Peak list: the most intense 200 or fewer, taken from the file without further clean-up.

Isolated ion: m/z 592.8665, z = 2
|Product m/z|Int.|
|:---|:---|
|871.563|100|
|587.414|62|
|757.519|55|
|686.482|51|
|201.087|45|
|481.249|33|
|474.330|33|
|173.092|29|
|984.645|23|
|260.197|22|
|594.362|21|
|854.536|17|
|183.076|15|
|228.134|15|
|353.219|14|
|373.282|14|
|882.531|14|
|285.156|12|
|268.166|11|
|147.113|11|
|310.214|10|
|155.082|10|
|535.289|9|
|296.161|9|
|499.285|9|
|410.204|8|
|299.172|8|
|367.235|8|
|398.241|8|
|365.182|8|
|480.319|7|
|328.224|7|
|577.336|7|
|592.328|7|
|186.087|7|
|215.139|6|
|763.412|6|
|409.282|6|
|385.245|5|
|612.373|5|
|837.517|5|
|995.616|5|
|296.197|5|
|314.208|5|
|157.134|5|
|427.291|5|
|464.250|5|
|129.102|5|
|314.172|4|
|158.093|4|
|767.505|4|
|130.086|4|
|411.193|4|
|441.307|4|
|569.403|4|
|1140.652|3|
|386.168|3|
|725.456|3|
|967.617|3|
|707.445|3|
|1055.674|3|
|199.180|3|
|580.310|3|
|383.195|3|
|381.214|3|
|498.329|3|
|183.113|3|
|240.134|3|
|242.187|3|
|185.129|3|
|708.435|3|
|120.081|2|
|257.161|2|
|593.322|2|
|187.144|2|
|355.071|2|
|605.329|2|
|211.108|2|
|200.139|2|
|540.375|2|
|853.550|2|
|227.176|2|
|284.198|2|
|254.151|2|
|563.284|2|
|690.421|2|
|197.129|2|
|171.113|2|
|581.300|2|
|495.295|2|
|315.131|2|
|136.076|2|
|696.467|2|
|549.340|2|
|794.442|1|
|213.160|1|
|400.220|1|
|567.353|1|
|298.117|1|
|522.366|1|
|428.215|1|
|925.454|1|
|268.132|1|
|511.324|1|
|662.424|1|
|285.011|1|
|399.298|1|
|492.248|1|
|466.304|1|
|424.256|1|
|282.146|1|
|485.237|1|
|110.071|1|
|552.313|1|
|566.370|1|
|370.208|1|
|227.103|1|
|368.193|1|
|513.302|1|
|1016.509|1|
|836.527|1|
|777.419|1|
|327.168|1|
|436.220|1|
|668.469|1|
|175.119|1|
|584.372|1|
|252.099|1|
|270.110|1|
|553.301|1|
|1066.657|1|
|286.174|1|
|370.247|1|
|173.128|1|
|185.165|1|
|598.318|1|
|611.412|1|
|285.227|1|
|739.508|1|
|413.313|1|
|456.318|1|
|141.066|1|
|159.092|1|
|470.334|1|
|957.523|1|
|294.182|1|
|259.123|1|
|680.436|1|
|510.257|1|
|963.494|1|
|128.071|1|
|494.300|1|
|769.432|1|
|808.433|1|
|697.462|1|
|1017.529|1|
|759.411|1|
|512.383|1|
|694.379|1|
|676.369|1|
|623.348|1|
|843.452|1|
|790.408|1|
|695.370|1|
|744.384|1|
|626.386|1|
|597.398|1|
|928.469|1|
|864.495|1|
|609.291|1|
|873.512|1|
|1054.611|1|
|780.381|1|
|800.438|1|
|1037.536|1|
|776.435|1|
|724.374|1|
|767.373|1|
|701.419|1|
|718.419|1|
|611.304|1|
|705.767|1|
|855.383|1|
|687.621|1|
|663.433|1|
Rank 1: EAINAVLTILK
Estimated confidence: 99%
Could also be: -
Chemical formula: C54H97N13O16
Calculated monoisotopic mass: 1183.7176 Da
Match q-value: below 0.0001
Precursor neutral mass: 1183.718 Da
Peak annotations: 129.10: y1-H2O, 130.09: y1-NH3, 147.11: y1, 157.13: internal-AI-CO, 158.09: internal-NA-CO, 171.11: internal-AV, 173.09: a2, 183.08: b2-H2O, 185.13: internal-AI, 185.17: internal-VL-CO, 186.09: internal-NA, 187.14: internal-LT-CO, 197.13: internal-LT-H2O, 199.18: internal-IL-CO, 200.14: internal-IN-CO, 201.09: b2, 213.16: internal-VL, 215.14: internal-LT, 227.18: internal-IL, 228.13: internal-IN, 242.19: y2-H2O, 260.20: y2, 284.20: internal-AVL, 285.16: internal-NAV, 286.17: a3, 296.16: b3-H2O, 296.20: internal-VLT-H2O, 299.17: internal-AIN, 310.21: internal-LTI-H2O, 314.17: b3, 314.21: internal-VLT, 328.22: internal-LTI, 370.21: internal-AINA, 373.28: y3, 385.25: internal-AVLT, 398.24: internal-INAV, 400.22: a4, 410.20: b4-H2O, 411.19: b4-NH3, 427.29: internal-VLTI, 428.22: b4, 441.31: internal-LTIL, 456.32: y4-H2O, 474.33: y4, 569.40: y5-H2O, 580.31: b6-H2O, 587.41: y5, 598.32: b6, 668.47: y6-H2O, 686.48: y6, 694.38: b7-NH3, 739.51: y7-H2O, 757.52: y7, 794.44: b8-H2O, 853.55: y8-H2O, 854.54: y8-NH3, 871.56: y8, 967.62: y9-NH3, 984.65: y9, 1055.67: y10

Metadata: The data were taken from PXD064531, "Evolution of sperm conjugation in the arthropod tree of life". Experimental condition: organism: Cuerna striata; material: spermatostyles (pooled from several males); extract: SDS-PAGE gel slice, in-gel tryptic digest; fraction: gel slice 4. Enzymatic digestion was performed using trypsin. Spectra from Orbitrap Fusion Lumos.